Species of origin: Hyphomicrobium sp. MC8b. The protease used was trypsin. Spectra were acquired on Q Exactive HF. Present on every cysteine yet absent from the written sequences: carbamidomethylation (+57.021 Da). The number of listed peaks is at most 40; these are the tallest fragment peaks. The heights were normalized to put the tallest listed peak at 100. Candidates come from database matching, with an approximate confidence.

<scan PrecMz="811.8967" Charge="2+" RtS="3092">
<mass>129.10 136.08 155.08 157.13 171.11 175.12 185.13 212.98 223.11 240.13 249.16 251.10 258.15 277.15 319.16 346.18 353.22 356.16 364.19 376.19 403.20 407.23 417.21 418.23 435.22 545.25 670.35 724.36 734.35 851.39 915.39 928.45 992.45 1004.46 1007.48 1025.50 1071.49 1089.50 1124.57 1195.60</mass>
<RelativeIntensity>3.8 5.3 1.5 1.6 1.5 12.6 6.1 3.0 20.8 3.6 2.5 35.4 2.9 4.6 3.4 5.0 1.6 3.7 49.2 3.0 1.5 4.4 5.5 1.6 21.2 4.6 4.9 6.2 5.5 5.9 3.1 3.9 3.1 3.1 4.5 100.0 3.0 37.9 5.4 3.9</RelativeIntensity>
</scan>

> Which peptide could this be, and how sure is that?
SYLAVPGSNPSM(+15.99)IDR (confident, 99%)

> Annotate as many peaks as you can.
Y immonium 136.08 | internal PG 155.08 | internal LA-CO 157.13 | internal AV 171.11 | y1 175.12 | internal LA 185.13 | a2 223.11 | internal YL-CO 249.16 | b2 251.10 | internal YL 277.15 | b3-H2O 346.18 | internal PGSN 356.16 | b3 364.19 | a4 407.23 | b4-H2O 417.21 | b4 435.22 | y10++ 545.25 | b7-H2O 670.35 | y6 734.35 | y9-CH4SO 928.45 | y9 992.45 | y10-CH4SO 1025.50 | y10-H2O 1071.49 | y10 1089.50 | y11-CH4SO 1124.57 | y12-CH4SO 1195.60

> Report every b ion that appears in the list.
b2, b3 and b4.